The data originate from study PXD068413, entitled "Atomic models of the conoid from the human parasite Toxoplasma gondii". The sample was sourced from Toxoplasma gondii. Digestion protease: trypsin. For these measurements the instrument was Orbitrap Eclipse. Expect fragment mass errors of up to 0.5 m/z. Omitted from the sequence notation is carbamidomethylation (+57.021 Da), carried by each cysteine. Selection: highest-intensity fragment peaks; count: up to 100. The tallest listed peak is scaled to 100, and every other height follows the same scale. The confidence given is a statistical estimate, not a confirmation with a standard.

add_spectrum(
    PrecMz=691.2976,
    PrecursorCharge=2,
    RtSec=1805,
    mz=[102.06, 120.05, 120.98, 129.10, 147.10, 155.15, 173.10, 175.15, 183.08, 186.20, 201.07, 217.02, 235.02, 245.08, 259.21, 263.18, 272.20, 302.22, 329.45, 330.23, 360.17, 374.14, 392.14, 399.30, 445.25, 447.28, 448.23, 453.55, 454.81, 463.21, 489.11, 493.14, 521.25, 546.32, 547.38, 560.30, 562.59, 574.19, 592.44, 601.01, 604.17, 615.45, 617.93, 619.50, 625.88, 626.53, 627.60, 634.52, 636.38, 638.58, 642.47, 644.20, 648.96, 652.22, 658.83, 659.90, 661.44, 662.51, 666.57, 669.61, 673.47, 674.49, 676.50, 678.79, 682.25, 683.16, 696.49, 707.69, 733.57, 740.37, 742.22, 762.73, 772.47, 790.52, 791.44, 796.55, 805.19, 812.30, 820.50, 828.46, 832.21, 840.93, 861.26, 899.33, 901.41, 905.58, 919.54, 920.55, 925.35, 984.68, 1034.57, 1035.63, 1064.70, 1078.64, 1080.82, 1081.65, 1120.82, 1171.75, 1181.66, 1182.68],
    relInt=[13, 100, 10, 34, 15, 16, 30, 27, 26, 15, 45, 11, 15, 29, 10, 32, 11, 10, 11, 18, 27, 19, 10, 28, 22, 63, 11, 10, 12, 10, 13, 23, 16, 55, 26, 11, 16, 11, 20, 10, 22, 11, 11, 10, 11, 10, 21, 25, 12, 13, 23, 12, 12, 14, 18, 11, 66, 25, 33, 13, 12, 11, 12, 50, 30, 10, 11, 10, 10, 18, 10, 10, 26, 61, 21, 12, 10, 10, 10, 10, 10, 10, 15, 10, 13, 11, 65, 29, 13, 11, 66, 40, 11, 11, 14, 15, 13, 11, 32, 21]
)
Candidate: EAFDEEDVSGQR
Confidence: 0.99
Modifications: none
Calculated mass: 1380.5794 Da
Organism: Toxoplasma gondii
Neutral mass: 1380.581 Da
Annotated peaks: y1 at 175.15, y3 at 360.17, y4 at 447.28, y5 at 546.32, y6 at 661.44, y7 at 790.52, y8 at 919.54, y9 at 1034.57, y10 at 1181.66, b2 at 201.07, b4 at 463.21, b5 at 592.44, b2-H2O at 183.08, b3-H2O at 330.23, b4-H2O at 445.25, b5-H2O at 574.19, a1 at 102.06, a2 at 173.10, precursor-H2O++ at 682.25, imm. F at 120.05, y4 isotope at 448.23, y5 isotope at 547.38, y6 isotope at 662.51, y7 isotope at 791.44, y8 isotope at 920.55, y9 isotope at 1035.63, y10 isotope at 1182.68